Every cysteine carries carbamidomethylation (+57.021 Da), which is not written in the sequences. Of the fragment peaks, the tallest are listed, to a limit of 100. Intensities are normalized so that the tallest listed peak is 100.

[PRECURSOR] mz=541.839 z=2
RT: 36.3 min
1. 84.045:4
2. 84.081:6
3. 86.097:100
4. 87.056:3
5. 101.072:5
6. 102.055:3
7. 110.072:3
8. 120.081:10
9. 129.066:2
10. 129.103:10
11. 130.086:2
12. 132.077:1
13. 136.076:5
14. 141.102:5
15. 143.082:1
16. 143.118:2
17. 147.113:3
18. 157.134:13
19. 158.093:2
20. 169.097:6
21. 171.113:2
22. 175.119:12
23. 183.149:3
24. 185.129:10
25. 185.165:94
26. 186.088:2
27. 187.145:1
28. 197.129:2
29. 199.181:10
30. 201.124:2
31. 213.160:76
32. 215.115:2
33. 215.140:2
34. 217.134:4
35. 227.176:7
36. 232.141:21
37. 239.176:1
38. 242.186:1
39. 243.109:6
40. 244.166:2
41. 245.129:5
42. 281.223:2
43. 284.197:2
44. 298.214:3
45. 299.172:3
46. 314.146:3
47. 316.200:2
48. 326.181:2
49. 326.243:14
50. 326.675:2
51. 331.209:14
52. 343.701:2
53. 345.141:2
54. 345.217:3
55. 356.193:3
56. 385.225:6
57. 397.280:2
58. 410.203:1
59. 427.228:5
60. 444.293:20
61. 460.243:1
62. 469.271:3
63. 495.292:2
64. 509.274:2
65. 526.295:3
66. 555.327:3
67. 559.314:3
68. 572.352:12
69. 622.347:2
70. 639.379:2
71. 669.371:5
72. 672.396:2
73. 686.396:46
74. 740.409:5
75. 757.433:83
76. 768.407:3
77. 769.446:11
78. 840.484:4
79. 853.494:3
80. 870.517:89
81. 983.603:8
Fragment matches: 84.045 is imm Q-NH3, 86.097 is imm L/I, 87.056 is imm N, 101.072 is imm Q, 157.134 is internal LA-CO, 158.093 is y1-NH3, 175.119 is y1, 185.129 is internal LA, 185.165 is a2, 186.088 is internal AN, 199.181 is internal LL-CO, 213.160 is b2, 215.115 is y2-NH3, 227.176 is internal LL, 232.141 is y2, 243.109 is internal NQ, 298.214 is internal LLA, 299.172 is internal LAN, 314.146 is internal ANQ, 326.243 is b3, 331.209 is y3, 343.701 is y6++, 356.193 is internal NQL, 397.280 is b4, 427.228 is internal LANQ, 444.293 is y4, 555.327 is y5-NH3, 572.352 is y5, 639.379 is b6, 669.371 is y6-NH3, 686.396 is y6, 740.409 is y7-NH3, 757.433 is y7, 853.494 is y8-NH3, 870.517 is y8, 983.603 is y9
Candidates:
- VLLANQLVGR [firm, 99%]
Molecular formula: C48H87N15O13
Calculated monoisotopic mass: 1081.6608 Da
Bond coverage: 9 of 9
Observed mass: 1081.663 Da
Order taken from the database: none

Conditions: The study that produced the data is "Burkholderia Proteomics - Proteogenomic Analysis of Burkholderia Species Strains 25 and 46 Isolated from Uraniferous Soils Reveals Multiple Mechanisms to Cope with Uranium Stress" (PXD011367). The sample derives from Burkholderia sp. H5.7(2011). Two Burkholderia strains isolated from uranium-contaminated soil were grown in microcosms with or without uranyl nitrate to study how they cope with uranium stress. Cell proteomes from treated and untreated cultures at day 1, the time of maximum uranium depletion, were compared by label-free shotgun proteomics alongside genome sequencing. Sample conditions: strain: SRS-46; genome: SAMN08567954; material: cells; treatment: untreated (no uranium); dose: 0 µM uranium; time: 1 day; medium: 4 M medium with 0.04% yeast extract. The proteins were cleaved with trypsin. What were the spectra measured on? Q Exactive.